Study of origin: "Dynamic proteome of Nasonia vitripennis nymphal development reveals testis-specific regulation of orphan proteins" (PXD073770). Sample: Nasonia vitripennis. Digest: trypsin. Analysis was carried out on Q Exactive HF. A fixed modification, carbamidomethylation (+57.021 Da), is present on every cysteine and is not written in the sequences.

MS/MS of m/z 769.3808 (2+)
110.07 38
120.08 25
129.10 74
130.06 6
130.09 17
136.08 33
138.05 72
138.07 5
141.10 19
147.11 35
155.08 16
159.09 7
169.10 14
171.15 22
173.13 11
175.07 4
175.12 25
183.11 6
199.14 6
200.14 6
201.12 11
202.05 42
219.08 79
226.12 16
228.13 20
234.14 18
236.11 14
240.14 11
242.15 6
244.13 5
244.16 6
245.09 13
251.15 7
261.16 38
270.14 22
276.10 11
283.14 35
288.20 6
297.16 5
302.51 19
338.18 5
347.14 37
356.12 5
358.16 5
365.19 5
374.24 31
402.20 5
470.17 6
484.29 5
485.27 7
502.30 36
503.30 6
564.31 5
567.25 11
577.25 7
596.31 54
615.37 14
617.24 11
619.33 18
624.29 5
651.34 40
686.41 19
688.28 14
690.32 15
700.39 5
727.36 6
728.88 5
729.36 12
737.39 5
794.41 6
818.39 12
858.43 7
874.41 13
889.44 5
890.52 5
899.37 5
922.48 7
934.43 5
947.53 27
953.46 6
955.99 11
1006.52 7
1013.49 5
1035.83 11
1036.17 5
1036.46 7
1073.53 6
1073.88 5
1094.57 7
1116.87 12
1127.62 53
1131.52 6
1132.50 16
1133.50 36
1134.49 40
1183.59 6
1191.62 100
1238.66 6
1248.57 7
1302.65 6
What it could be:
1) AM[Oxidation]QPM[Oxidation]GGFAIQLNK | 99%
Matched intensity: 44%; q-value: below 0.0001; Precursor neutral mass: 1536.747 Da
Fragment matches: 120.08 -> immonium F, 129.10 -> y1-18, 130.09 -> y1-17, 147.11 -> y1, 155.08 -> b2-64, 219.08 -> b2, 244.13 -> y2-17, 261.16 -> y2, 283.14 -> b3-64, 347.14 -> b3, 374.24 -> y3, 484.29 -> y4-18, 485.27 -> y4-17, 502.30 -> y4, 564.31 -> y11-64^2, 577.25 -> internal PM[Oxidation]GGFA, 596.31 -> y11^2, 615.37 -> y5, 686.41 -> y6, 890.52 -> y8, 947.53 -> y9, 1036.46 -> b10, 1094.57 -> y10, 1127.62 -> y11-64, 1191.62 -> y11, 1302.65 -> y12-17